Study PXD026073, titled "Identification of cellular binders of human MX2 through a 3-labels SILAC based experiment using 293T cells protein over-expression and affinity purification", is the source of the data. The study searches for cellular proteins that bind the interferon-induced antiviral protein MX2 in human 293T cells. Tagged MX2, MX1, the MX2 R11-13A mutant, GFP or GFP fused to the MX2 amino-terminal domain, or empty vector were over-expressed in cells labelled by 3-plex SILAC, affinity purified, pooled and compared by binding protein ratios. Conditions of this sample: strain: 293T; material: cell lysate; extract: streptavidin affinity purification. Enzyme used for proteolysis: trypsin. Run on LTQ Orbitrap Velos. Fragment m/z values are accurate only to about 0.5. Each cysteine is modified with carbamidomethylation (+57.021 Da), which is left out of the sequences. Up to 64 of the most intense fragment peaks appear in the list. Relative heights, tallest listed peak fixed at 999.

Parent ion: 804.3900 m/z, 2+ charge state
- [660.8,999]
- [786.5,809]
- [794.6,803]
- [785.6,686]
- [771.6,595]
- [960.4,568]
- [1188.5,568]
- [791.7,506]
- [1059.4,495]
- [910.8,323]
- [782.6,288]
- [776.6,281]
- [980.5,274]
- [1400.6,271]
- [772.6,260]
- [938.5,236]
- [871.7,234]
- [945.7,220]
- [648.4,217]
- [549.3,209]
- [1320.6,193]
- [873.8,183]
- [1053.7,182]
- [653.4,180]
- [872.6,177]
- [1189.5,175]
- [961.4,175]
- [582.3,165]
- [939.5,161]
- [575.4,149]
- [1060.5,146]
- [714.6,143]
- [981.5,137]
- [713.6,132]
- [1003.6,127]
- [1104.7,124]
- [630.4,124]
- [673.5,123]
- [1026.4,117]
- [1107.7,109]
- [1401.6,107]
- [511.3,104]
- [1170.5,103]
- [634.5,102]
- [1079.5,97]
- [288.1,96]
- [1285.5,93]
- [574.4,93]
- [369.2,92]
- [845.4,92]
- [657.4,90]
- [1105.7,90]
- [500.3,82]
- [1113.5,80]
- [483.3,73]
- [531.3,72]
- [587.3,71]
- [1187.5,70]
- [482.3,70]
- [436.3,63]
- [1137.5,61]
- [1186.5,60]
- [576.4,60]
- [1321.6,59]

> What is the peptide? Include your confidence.
1. TWK(+4.03)EVCFACVDGK(+4.03): 99%

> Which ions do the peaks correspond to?
660.8 y11++ | 960.4 y8 | 1188.5 y10 | 1059.4 y9 | 1400.6 b11 | 648.4 b5 | 549.3 b4 | 1320.6 y11 | 653.4 y6 | 1189.5 y10 13C | 961.4 y8 13C | 582.3 y5 | 1060.5 y9 13C | 630.4 b5-H2O | 1026.4 b8 | 1401.6 b11 13C | 1170.5 y10-H2O | 288.1 b2 | 1285.5 b10 | 531.3 b4-H2O | 1186.5 b9 | 1321.6 y11 13C